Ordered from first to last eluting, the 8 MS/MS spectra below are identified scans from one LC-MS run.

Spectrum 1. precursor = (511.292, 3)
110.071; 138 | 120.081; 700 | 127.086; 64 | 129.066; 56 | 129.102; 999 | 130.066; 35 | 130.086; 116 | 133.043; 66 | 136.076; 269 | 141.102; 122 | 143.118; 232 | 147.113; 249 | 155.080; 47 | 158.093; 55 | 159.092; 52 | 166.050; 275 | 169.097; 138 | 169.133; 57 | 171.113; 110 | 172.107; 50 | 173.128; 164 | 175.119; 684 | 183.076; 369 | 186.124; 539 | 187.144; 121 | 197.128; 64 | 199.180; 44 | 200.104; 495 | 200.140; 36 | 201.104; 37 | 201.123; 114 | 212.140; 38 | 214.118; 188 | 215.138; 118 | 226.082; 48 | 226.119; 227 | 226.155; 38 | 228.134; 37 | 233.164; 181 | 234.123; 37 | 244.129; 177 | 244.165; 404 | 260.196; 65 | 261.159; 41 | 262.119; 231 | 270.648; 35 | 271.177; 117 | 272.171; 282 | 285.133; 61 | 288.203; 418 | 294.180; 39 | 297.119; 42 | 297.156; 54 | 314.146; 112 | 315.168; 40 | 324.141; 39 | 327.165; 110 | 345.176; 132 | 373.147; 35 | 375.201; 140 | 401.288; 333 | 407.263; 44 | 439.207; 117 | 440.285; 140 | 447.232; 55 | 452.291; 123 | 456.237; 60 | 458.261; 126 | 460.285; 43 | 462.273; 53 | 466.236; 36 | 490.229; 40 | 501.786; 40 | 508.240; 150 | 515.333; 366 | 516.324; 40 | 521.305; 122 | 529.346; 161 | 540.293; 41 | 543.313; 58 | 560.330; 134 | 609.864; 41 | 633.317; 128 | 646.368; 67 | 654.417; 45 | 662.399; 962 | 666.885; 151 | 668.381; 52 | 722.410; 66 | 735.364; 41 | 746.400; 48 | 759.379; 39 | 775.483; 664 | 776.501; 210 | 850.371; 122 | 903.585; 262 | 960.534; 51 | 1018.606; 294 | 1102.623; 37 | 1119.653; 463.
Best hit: AQNVTDKIFNIIR (0.99)
Backbone bonds with an ion: 11 of 12
Stretches of unproven order: A1-Q2
Fragment annotation:
| m/z | ion |
|---|---|
| 120.081 | immonium F |
| 158.093 | y1-NH3 |
| 172.107 | a2 |
| 173.128 | internal VT-CO |
| 175.119 | y1 |
| 183.076 | b2-NH3 |
| 186.124 | internal NV-CO |
| 200.104 | b2 |
| 200.140 | internal NI-CO |
| 201.123 | internal VT |
| 214.118 | internal NV |
| 228.134 | internal NI |
| 233.164 | internal IF-CO |
| 234.123 | internal FN-CO |
| 244.129 | internal DK |
| 261.159 | internal IF |
| 262.119 | internal FN |
| 271.177 | y2-NH3 |
| 288.203 | y2 |
| 297.119 | b3-NH3 |
| 297.156 | internal NVT-H2O |
| 314.146 | b3 |
| 315.168 | internal NVT |
| 327.165 | internal TDK-H2O |
| 345.176 | internal TDK |
| 375.201 | internal IFN |
| 401.288 | y3 |
| 452.291 | y7^2 |
| 458.261 | internal TDKI |
| 515.333 | y4 |
| 560.330 | y9^2 |
| 609.864 | y10^2 |
| 662.399 | y5 |
| 666.885 | y11^2 |
| 775.483 | y6 |
| 903.585 | y7 |
| 1018.606 | y8 |
| 1102.623 | y9-NH3 |
| 1119.653 | y9 |

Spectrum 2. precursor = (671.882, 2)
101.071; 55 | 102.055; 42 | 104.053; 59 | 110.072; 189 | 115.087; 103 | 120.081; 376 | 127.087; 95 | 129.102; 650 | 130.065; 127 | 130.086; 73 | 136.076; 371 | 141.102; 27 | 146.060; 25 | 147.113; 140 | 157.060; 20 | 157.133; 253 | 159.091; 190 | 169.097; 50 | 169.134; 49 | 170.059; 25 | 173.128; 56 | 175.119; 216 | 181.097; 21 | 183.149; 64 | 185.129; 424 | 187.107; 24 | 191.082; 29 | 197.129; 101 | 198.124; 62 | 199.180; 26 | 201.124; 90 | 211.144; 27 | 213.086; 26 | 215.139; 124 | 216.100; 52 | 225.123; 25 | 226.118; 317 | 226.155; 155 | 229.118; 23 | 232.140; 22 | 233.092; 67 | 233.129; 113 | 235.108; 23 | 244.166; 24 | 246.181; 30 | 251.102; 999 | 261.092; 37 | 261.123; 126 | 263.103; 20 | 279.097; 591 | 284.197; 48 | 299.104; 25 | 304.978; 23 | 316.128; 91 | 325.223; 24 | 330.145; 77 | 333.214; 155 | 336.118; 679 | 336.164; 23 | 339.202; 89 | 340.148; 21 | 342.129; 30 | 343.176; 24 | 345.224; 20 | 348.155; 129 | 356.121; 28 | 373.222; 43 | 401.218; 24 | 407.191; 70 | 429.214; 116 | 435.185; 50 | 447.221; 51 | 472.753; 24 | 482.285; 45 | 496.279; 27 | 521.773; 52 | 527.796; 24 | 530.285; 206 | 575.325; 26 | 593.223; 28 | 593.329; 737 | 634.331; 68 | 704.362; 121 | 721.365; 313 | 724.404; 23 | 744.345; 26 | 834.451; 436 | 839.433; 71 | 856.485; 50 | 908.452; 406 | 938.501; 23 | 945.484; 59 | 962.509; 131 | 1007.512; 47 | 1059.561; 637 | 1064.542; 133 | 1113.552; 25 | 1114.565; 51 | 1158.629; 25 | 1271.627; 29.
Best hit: ALVPQLSTMNIR (0.99)
Backbone bonds with an ion: 7 of 11
Stretches of unproven order: A1-L2, T8-I11
Fragment annotation:
| m/z | ion |
|---|---|
| 101.071 | immonium Q |
| 104.053 | immonium M |
| 157.133 | a2 |
| 175.119 | y1 |
| 185.129 | b2 |
| 284.197 | b3 |
| 339.202 | internal PQL |
| 472.753 | y8-H2O^2 |
| 521.773 | y9-NH3^2 |
| 530.285 | y9^2 |
| 634.331 | y5 |
| 721.365 | y6 |
| 834.451 | y7 |
| 945.484 | y8-NH3 |
| 962.509 | y8 |
| 1059.561 | y9 |
| 1158.629 | y10 |
Probably co-isolated: DYGVWEPYSVK, charge 2, m/z 671.82; its peaks: y1 147.113, y2 246.181, b2 279.097, y3 333.214, b3 336.118, b4 435.185, y4 496.279, y5 593.329, y7 908.452, y9 1064.542

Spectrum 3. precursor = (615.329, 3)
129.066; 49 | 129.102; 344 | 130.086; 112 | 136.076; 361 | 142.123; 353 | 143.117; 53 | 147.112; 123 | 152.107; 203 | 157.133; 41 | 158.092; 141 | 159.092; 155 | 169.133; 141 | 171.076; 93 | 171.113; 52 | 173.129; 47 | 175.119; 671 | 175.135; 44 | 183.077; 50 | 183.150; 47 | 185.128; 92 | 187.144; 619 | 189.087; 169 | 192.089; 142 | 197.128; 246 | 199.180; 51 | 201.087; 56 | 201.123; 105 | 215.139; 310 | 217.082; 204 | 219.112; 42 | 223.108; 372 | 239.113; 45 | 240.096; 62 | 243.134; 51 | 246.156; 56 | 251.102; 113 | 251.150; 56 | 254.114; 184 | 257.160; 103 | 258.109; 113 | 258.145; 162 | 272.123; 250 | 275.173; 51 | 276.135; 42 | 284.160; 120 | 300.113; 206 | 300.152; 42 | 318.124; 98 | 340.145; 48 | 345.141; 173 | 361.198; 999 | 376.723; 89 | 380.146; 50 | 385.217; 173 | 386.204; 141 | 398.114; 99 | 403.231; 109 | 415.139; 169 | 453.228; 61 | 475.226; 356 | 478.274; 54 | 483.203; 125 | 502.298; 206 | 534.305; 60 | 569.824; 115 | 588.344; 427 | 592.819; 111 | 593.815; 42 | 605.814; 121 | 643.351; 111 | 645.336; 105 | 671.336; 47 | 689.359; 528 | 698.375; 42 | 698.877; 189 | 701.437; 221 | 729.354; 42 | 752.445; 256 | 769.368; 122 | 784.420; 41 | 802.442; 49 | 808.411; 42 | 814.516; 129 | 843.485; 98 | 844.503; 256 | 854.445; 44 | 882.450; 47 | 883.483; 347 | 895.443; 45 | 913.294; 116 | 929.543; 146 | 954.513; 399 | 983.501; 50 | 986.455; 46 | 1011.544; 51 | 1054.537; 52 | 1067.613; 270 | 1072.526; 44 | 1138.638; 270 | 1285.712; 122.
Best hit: LTSEQFALAMHLVQQK (0.99)
Backbone bonds with an ion: 11 of 15
Stretches of unproven order: L1-T2, S3-Q5, H11-L12
Fragment annotation:
| m/z | ion |
|---|---|
| 129.102 | y1-H2O |
| 130.086 | y1-NH3 |
| 147.112 | y1 |
| 187.144 | a2 |
| 197.128 | b2-H2O |
| 215.139 | b2 |
| 257.160 | y2-H2O |
| 258.145 | y2-NH3 |
| 275.173 | y2 |
| 284.160 | b3-H2O |
| 340.145 | internal AMH |
| 345.141 | internal SEQ |
| 376.723 | y6^2 |
| 385.217 | y3-H2O |
| 386.204 | y3-NH3 |
| 403.231 | y3 |
| 453.228 | internal LAMH |
| 478.274 | internal HLVQ |
| 502.298 | y4 |
| 534.305 | y9^2 |
| 569.824 | y10^2 |
| 643.351 | y11^2 |
| 698.877 | y12-NH3^2 |
| 752.445 | y6 |
| 883.483 | y7 |
| 954.513 | y8 |
| 1067.613 | y9 |
| 1138.638 | y10 |
| 1285.712 | y11 |

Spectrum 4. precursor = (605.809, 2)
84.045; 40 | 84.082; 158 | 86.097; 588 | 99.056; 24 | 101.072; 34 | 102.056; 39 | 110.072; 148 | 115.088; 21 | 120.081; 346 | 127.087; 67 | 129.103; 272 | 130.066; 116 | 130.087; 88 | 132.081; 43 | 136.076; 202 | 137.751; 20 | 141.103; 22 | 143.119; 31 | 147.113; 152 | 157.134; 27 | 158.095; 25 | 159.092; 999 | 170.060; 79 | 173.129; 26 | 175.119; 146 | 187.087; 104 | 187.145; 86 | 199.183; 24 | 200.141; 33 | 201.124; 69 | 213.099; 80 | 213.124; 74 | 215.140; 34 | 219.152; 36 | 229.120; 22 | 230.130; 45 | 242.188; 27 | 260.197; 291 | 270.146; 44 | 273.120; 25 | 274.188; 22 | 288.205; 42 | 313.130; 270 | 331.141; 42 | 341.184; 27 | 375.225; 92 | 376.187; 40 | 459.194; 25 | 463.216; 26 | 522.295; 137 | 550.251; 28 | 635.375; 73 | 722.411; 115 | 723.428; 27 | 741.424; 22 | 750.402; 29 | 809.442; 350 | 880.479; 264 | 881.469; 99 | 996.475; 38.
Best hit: GSWASSIFDLK (0.99)
Backbone bonds with an ion: 8 of 10
Stretches of unproven order: G1-W3
Fragment annotation:
| m/z | ion |
|---|---|
| 84.082 | immonium K-NH3 |
| 86.097 | immonium L/I |
| 120.081 | immonium F |
| 129.103 | y1-H2O |
| 130.087 | y1-NH3 |
| 147.113 | y1 |
| 159.092 | immonium W |
| 173.129 | internal SI-CO |
| 201.124 | internal SI |
| 229.120 | internal DL |
| 242.188 | y2-H2O |
| 260.197 | y2 |
| 313.130 | b3-H2O |
| 331.141 | b3 |
| 375.225 | y3 |
| 376.187 | internal IFD |
| 463.216 | internal SIFD |
| 522.295 | y4 |
| 635.375 | y5 |
| 722.411 | y6 |
| 809.442 | y7 |
| 880.479 | y8 |

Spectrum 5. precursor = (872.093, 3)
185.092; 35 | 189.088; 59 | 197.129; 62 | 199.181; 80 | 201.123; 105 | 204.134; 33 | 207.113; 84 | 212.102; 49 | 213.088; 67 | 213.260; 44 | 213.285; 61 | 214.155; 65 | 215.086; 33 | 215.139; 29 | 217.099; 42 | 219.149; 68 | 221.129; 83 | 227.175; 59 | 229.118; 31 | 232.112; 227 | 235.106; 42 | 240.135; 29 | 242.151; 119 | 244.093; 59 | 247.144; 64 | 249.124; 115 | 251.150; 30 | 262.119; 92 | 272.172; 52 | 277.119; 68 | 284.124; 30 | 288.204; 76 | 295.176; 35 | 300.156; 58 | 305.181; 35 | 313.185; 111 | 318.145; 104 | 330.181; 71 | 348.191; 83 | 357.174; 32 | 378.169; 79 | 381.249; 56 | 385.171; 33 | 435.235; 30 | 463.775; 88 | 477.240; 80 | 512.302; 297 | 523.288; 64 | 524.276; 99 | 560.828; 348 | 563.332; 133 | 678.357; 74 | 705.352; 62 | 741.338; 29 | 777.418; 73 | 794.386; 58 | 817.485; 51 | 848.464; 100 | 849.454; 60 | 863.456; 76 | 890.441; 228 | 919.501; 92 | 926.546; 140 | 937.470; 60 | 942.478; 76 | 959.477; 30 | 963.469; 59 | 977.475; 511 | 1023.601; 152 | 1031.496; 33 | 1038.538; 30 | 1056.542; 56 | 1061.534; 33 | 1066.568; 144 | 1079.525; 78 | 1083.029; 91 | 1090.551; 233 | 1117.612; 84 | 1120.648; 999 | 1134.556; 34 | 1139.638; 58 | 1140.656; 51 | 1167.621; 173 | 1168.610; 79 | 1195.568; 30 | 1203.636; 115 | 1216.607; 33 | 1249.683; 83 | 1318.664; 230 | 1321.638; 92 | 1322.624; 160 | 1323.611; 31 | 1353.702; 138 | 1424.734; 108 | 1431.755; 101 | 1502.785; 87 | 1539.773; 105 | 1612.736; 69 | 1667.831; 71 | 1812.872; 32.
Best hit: TSFNPDATLQDAWTFAAVDKYPR (0.99)
Backbone bonds with an ion: 15 of 22
Stretches of unproven order: T1-S2, F3-N4, P5-L9, P22-R23
Fragment annotation:
| m/z | ion |
|---|---|
| 189.088 | b2 |
| 272.172 | y2 |
| 318.145 | b3-H2O |
| 435.235 | y3 |
| 563.332 | y4 |
| 678.357 | y5 |
| 777.418 | y6 |
| 848.464 | y7 |
| 919.501 | y8 |
| 1066.568 | y9 |
| 1083.029 | y19^2 |
| 1167.621 | y10 |
| 1353.702 | y11 |
| 1424.734 | y12 |
| 1539.773 | y13 |
| 1667.831 | y14 |

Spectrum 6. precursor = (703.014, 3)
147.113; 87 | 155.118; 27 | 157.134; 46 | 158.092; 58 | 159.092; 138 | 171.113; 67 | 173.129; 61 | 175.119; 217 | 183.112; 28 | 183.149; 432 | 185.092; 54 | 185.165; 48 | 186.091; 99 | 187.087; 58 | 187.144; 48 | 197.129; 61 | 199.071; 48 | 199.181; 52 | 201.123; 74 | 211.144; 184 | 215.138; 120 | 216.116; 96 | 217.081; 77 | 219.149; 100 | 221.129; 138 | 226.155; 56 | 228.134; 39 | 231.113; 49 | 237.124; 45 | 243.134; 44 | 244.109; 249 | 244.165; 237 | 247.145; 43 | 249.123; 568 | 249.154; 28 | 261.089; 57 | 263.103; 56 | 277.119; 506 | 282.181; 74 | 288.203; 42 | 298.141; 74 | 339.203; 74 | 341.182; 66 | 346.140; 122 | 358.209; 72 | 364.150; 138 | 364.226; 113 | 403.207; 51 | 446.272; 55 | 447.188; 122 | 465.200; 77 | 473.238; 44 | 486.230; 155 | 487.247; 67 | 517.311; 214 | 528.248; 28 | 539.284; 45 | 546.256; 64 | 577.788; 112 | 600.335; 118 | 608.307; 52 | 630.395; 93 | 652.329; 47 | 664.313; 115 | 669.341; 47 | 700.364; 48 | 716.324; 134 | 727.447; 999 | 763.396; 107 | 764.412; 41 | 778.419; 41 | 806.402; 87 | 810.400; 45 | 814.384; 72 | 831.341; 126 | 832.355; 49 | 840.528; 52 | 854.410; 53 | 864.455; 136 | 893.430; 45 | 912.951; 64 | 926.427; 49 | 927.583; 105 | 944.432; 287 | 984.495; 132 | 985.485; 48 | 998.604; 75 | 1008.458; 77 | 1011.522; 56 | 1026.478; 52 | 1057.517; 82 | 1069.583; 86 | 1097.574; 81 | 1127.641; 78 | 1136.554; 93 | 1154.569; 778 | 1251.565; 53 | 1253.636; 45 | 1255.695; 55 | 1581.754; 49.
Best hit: FEITFDTVPILDTEHSDK (0.99)
Backbone bonds with an ion: 9 of 17
Stretches of unproven order: F1-E2, I3-T7, T13-E14, H15-D17
Fragment annotation:
| m/z | ion |
|---|---|
| 147.113 | y1 |
| 249.123 | a2 |
| 277.119 | b2 |
| 346.140 | internal TFD-H2O |
| 364.150 | internal TFD |
| 465.200 | internal TFDT |
| 473.238 | b4-H2O |
| 486.230 | y4 |
| 577.788 | y10^2 |
| 669.341 | internal PILDTE |
| 716.324 | y6 |
| 831.341 | y7 |
| 926.427 | y8-H2O |
| 944.432 | y8 |
| 1057.517 | y9 |
| 1136.554 | y10-H2O |
| 1154.569 | y10 |
| 1253.636 | y11 |
Probably co-isolated: GIIWDRENLFTYLENPK, charge 3, m/z 703.37; its peaks: b2 171.113, y2 244.165, y3 358.209, y5 600.335, y6 763.396, b8 984.495, b9 1097.574

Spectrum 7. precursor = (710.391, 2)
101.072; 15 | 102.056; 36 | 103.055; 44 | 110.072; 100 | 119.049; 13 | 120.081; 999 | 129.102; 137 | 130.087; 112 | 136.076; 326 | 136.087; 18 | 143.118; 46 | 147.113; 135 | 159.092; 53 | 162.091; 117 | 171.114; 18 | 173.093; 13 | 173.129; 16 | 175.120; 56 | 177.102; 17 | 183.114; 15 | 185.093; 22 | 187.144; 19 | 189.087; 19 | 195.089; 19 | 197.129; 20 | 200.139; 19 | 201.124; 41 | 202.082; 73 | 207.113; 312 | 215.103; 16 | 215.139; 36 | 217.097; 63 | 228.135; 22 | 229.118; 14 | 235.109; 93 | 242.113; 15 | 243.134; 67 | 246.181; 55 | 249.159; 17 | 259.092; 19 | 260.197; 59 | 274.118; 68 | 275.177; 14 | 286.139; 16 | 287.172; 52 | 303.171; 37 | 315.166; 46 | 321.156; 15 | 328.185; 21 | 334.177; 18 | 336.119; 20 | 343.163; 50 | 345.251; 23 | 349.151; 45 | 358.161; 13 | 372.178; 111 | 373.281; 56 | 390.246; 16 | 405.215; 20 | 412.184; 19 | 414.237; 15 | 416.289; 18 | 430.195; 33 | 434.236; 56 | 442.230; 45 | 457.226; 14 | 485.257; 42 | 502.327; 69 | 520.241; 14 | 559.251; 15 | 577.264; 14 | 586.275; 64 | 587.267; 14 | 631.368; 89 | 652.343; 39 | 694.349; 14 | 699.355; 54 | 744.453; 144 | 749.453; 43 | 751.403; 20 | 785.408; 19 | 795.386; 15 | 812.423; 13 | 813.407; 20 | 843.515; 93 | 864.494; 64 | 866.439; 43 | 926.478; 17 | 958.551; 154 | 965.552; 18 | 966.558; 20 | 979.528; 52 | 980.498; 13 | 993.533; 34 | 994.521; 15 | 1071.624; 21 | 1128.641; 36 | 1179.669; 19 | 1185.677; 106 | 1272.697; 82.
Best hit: FSGGLDVIEELLK (0.99)
Backbone bonds with an ion: 12 of 12
Stretches of unproven order: none
Fragment annotation:
| m/z | ion |
|---|---|
| 102.056 | immonium E |
| 120.081 | immonium F |
| 129.102 | y1-H2O |
| 130.087 | y1-NH3 |
| 143.118 | internal GL-CO |
| 147.113 | y1 |
| 171.114 | internal GL |
| 201.124 | internal LD-CO |
| 202.082 | internal SGG |
| 207.113 | a2 |
| 215.103 | internal DV |
| 215.139 | internal IE-CO |
| 217.097 | b2-H2O |
| 228.135 | internal GGL |
| 229.118 | internal LD |
| 235.109 | b2 |
| 243.134 | internal IE |
| 259.092 | internal EE |
| 260.197 | y2 |
| 274.118 | b3-H2O |
| 286.139 | internal GLD |
| 315.166 | internal SGGL |
| 321.156 | a4 |
| 328.185 | internal LDV |
| 343.163 | internal GGLD |
| 349.151 | b4 |
| 372.178 | internal IEE |
| 373.281 | y3 |
| 485.257 | internal IEEL |
| 502.327 | y4 |
| 559.251 | b6-H2O |
| 577.264 | b6 |
| 631.368 | y5 |
| 744.453 | y6 |
| 843.515 | y7 |
| 958.551 | y8 |
| 1071.624 | y9 |
| 1128.641 | y10 |
| 1185.677 | y11 |
| 1272.697 | y12 |

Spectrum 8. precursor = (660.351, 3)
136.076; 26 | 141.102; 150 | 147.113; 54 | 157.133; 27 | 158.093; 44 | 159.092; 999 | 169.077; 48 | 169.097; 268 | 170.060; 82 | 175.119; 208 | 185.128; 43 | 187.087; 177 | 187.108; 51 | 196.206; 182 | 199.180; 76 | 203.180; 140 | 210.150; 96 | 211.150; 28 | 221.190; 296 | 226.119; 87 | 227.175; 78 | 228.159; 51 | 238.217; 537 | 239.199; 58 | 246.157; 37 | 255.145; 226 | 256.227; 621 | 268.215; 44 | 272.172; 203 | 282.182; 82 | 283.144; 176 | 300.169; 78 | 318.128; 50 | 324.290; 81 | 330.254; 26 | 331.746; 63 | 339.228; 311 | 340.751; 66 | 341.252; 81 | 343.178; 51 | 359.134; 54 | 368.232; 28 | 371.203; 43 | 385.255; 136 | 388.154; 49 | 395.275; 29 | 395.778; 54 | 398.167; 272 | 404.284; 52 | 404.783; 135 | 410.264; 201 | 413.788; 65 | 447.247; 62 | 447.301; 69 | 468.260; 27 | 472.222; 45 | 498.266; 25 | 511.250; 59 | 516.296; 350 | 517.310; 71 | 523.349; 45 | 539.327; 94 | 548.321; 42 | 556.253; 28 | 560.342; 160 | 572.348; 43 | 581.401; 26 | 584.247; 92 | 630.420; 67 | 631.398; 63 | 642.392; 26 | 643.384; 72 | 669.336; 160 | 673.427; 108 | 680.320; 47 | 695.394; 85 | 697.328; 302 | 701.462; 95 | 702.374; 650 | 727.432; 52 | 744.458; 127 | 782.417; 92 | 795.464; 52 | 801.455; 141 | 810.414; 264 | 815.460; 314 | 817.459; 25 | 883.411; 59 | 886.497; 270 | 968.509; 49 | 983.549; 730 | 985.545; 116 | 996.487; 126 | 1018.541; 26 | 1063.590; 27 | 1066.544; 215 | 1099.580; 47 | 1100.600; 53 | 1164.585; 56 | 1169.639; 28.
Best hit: IPQGDWIWPAIWMLPR (0.99)
Backbone bonds with an ion: 11 of 15
Stretches of unproven order: I1-D5
Fragment annotation:
| m/z | ion |
|---|---|
| 158.093 | y1-NH3 |
| 159.092 | immonium W |
| 175.119 | y1 |
| 255.145 | y2-NH3 |
| 272.172 | y2 |
| 282.182 | internal PAI |
| 343.178 | y5-NH3^2 |
| 359.134 | internal GDW |
| 368.232 | y3-NH3 |
| 385.255 | y3 |
| 398.167 | internal PQGD |
| 468.260 | internal IWPA |
| 472.222 | internal GDWI |
| 511.250 | b5 |
| 516.296 | y4 |
| 584.247 | internal PQGDW |
| 669.336 | a6 |
| 697.328 | b6 |
| 702.374 | y5 |
| 782.417 | a7 |
| 810.414 | b7 |
| 815.460 | y6 |
| 886.497 | y7 |
| 983.549 | y8 |
| 996.487 | b8 |
| 1164.585 | b10 |
| 1169.639 | y9 |

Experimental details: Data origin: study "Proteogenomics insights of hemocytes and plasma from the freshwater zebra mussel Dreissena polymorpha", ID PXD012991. Species sampled: Dreissena polymorpha. Proteins were subjected to digestion with trypsin. For these measurements the instrument was Q Exactive.